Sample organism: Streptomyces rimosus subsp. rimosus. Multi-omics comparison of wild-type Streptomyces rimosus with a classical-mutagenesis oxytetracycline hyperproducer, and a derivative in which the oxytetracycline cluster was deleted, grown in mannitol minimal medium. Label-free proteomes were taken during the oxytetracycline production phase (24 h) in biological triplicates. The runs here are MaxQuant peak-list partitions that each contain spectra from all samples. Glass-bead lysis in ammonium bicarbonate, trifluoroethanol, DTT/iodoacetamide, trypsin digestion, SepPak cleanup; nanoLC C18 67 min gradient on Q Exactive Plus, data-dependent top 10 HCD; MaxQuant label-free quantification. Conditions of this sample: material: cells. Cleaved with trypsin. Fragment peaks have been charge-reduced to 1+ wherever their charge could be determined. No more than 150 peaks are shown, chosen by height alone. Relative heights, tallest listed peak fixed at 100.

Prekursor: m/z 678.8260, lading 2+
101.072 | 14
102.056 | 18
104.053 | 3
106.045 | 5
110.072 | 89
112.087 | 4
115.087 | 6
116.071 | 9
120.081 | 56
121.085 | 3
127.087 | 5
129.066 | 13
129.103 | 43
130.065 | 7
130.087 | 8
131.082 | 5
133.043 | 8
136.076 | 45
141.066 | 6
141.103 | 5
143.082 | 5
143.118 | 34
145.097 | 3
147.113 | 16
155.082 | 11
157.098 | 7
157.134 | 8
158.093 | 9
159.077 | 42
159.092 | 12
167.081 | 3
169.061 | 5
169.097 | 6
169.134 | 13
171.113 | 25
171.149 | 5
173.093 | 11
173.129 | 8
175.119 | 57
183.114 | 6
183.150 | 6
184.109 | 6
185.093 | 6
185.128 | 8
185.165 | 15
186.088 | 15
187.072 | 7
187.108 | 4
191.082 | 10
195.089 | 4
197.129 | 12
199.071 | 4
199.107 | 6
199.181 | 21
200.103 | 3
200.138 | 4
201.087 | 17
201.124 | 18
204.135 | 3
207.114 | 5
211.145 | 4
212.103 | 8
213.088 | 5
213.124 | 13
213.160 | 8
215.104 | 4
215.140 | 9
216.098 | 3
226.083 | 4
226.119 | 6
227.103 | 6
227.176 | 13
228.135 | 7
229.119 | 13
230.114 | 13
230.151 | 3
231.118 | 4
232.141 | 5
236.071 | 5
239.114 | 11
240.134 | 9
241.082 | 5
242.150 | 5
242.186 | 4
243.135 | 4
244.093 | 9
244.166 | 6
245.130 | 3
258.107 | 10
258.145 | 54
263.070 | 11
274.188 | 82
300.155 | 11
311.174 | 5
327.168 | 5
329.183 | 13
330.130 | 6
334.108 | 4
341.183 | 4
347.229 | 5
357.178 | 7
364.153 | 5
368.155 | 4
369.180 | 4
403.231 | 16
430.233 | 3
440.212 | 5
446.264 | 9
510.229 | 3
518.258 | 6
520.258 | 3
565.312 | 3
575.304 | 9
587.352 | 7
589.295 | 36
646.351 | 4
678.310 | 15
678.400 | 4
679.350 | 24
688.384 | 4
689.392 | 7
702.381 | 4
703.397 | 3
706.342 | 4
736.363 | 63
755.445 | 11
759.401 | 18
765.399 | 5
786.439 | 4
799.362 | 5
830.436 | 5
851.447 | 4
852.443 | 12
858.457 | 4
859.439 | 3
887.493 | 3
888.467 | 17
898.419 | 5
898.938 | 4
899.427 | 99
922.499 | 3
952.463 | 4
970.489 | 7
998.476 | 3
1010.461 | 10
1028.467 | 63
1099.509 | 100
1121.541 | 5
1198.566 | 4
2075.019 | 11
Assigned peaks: y1 +R (175.119) | y2 +V (274.188) | y3 +E (403.231) | y4 +D (518.258) | y5 +A (589.295) | y6 +F (736.363) | y7 +Y (899.427) | y8 +E (1028.467) | y9 +A (1099.509) | y10 +V (1198.566) | b2 +TG (159.077) | b3 +V (258.145) | b4 +A (329.183) | y1-NH3 (158.093) | y8-H2O (1010.461) | b2-H2O (141.066) | b3-H2O (240.134) | b4-H2O (311.174) | b5-H2O (440.212) | a2 (131.082) | a3 (230.151) | internal-GV-CO (129.103) | internal-VA-CO (143.118) | internal-GV (157.098) | internal-VA (171.113) | internal-AE-CO (173.093) | internal-AD (187.072) | internal-AE (201.087) | internal-EV-CO (201.124) | internal-GVA (228.135) | internal-EV (229.119) | internal-VAE (300.155) | internal-GVAE (357.178) | internal-AEY (364.153) | E immonium (102.056) | R-NH3 immonium (112.087) | F immonium (120.081) | Y immonium (136.076) | F immonium M+1 (121.085)
Call: TGVAEYFADEVR, very strong
Mods: none; Chemical formula: C60H89N15O21; Calculated mass: 1355.6357 Da; Bonds covered: 10 of 11; Source protein: Tat pathway signal sequence domain protein (SRIMR7_29500, A0ABY3Z7J2); Protein positions: 94-105; Taxon: Streptomyces rimosus; Observed mass: 1355.637 Da; Order taken from the database: T1-G2